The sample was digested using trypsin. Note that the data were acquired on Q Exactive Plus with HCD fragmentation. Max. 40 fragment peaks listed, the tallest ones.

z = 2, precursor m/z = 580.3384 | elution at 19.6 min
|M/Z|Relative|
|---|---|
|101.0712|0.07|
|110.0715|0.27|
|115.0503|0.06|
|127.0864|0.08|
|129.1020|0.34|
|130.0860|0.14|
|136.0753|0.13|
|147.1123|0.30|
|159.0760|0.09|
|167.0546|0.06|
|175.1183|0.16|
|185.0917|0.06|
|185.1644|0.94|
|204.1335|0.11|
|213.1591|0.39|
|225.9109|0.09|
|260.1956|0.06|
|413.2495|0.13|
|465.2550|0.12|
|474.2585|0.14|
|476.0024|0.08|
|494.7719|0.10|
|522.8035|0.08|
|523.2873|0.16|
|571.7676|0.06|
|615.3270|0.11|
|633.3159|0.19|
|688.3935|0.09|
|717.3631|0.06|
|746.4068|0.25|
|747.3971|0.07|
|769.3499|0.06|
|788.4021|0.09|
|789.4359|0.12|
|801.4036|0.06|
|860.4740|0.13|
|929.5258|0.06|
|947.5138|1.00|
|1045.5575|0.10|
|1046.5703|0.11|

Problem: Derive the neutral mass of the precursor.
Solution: 1158.662 Da, obtained as 2 × (m/z − 1.00728).

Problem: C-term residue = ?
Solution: That is lysine (K).

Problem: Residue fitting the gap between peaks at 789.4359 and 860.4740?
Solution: Delta = 71.0381; match: alanine (A) (residue mass 71.0371).

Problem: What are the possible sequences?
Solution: LVSATK[GG]EGLK
ID confidence: 99%

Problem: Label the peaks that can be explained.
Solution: y8 (947.5138), a2 (185.1644), b2 (213.1591), y1-H2O (129.1020), y1 (147.1123), y1-NH3 (130.0860), y8++ (474.2585), y7 (860.4740), y6 (789.4359), y8-H2O++ (465.2550), y9 (1046.5703), y5 (688.3935), int. SA (159.0760), y2 (260.1956)